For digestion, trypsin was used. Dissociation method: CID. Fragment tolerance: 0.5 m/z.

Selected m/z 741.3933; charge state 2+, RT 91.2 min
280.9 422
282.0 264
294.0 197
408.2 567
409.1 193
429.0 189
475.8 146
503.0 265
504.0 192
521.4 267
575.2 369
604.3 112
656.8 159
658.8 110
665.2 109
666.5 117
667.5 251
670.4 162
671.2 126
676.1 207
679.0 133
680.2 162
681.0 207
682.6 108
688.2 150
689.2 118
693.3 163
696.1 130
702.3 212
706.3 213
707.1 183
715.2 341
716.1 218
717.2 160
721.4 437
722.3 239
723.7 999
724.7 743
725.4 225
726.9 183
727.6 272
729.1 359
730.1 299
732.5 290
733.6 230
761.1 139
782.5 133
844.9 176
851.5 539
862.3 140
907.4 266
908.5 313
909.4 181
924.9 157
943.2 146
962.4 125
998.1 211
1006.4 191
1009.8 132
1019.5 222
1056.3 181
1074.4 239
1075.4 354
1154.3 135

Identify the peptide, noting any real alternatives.
  GAAEFVWSILNFK	high, 90%

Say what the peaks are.
294.0 -> y2, 408.2 -> y3, 409.1 -> y3 13C, 521.4 -> y4, 575.2 -> b6, 721.4 -> y6, 722.3 -> y6 13C, 732.5 -> precursor-H2O++, 761.1 -> b7, 907.4 -> y7, 1006.4 -> y8, 1074.4 -> b10